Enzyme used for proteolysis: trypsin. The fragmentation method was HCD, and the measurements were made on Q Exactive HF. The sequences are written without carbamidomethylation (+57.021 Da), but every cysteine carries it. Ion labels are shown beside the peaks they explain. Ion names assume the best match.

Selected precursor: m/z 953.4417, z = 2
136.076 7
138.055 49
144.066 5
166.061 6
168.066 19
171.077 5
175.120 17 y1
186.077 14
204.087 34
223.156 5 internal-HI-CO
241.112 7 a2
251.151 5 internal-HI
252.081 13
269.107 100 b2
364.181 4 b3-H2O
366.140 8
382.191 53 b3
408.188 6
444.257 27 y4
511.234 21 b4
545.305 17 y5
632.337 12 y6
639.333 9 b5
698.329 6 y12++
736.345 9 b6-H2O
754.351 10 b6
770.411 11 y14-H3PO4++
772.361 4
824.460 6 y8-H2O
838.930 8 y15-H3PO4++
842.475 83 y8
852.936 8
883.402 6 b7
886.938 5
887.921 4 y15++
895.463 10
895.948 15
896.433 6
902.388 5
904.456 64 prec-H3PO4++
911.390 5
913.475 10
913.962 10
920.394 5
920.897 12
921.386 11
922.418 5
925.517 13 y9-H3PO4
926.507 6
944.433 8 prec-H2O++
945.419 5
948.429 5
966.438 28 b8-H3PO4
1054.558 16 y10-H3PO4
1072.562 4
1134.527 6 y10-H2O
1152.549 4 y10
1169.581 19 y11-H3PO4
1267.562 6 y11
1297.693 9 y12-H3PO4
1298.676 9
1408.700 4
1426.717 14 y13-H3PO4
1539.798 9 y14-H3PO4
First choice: MHIEKDET(+79.97)PLSTPTAR (99%)
Error: -0.8 ppm | Cleavages seen: 12 of 15 | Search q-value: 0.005 | Protein match: Dachshund homolog 1 (DACH1, Q9UI36) | Location: 571-586 | Taxon: Homo sapiens